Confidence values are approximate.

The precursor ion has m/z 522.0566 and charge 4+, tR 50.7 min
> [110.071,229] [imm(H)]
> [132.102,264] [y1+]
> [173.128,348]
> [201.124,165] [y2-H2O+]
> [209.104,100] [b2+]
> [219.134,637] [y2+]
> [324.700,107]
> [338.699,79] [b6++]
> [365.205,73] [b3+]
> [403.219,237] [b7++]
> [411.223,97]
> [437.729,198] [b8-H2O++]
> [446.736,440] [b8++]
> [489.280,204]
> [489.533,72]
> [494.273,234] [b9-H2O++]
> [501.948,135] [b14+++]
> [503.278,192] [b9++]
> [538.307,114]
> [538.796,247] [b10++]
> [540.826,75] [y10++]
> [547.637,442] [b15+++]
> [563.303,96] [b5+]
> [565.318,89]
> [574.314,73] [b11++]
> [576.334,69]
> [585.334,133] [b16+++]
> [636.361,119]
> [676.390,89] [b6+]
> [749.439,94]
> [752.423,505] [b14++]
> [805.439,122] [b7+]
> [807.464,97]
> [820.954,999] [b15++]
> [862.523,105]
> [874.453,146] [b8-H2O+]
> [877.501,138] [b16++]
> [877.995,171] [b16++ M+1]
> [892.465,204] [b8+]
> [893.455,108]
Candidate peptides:
1. AHRPTLESIAASIRHLLSI: 99%
Error: +5.7 ppm | Matched intensity: 80% | Bonds covered: 14 of 18 | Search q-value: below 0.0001 | Source protein: Transketolase central region (Amuc_0886, B2UQI4) | Protein's organism: Akkermansia muciniphila | Precursor neutral mass: 2084.197 Da

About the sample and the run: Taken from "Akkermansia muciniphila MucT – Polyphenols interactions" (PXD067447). Species sampled: Akkermansia muciniphila ATCC BAA-835. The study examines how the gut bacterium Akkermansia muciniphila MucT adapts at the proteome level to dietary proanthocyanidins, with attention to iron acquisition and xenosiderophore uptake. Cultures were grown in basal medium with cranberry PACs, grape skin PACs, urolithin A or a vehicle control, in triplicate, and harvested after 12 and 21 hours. Experimental condition: strain: MucT (ATCC BAA-835); material: cells; medium: basal medium; treatment: vehicle control; time: 12 h. Digestion: trypsin. Instrument used: Orbitrap Exploris 480. Fragmentation used: HCD.